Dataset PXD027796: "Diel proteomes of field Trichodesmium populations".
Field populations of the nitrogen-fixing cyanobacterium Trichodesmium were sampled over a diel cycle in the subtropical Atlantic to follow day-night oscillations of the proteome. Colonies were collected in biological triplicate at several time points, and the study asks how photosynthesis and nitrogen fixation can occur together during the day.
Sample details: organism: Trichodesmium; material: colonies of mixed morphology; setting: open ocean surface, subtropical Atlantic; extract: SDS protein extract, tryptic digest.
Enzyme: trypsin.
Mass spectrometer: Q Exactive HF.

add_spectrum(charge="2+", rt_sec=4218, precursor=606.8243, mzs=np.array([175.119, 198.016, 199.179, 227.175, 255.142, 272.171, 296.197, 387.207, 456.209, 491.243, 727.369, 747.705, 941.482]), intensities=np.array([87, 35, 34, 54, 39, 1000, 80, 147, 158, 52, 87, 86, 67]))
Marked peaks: {"175.119": "y1 +R", "272.171": "y2 +P", "727.369": "y6", "227.175": "b2 +IL", "387.207": "b3 +C(cam)", "941.482": "b8", "255.142": "y2-17", "199.179": "a2", "456.209": "PDKD internal"}
Peptide: ILC(cam)VPDKDPR
Estimated probability: 99%
Molecular formula: C52H89N15O16S | Theoretical neutral mass: 1211.6332 Da | Error: +0.7 ppm | Cleavages seen: 5 of 9 | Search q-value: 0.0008 | Observed mass: 1211.634 Da | Order not fixed by the main ion series: P5-D8